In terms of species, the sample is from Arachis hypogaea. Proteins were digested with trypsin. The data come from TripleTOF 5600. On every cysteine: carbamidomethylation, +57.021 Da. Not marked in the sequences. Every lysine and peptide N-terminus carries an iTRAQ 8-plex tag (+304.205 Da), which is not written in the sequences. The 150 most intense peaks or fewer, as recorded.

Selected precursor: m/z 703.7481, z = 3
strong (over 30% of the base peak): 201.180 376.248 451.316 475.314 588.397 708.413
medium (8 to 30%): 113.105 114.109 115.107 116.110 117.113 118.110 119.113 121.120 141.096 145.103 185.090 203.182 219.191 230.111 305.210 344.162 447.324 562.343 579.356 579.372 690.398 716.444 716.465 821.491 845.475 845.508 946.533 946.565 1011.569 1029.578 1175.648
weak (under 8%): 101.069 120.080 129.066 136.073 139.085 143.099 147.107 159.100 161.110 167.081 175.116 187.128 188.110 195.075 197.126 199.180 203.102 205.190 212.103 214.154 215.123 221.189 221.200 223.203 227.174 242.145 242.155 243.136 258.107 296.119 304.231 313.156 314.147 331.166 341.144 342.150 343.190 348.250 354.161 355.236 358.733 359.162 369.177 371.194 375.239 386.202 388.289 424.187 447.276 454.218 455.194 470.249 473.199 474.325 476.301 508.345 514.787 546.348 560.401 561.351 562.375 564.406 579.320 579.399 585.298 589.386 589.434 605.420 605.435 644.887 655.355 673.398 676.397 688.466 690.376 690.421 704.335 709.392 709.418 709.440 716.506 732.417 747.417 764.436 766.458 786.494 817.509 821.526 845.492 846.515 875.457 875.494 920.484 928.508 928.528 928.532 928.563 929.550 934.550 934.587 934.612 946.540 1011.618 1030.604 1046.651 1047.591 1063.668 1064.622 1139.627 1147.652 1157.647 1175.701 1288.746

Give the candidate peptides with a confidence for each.
AVLQETTQLIEQK
P(correct): 0.99

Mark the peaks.
b2 475.314 | b1 376.248 | b3 588.397 | y1 451.316 | y3 708.413 | b5 845.508 | b4 716.465 | tag reporter 116.110 | tag reporter 115.107 | y4 821.491 | b7-18 1029.578 | tag reporter 113.105 | tag reporter 117.113 | tag reporter 118.110 | tag reporter 114.109 | tag ion 305.210 | y2-17 562.343 | tag reporter 119.113 | tag reporter 121.120 | internal-TT-18 185.090 | b8 1175.648 | a2 447.324 | y2 579.372 | y3-18 690.398 | internal-TQ 230.111 | internal-QE 258.107 | b5+i 846.515 | internal-LI-28 199.180 | a3 560.401 | b7 1047.591 | Imm-Q 101.069 | internal-TQ-18 212.103 | internal-LI 227.174 | a1 348.250 | internal-TT 203.102 | b9 1288.746 | b6 946.540 | b6-18 928.532 | b8-18 1157.647 | y3+i 709.418 | a8 1147.652 | y5 934.587

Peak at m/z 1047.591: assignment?
Ion b7 is the peak at m/z 1047.591: the first 7 residues (AVLQETT), charge 1+.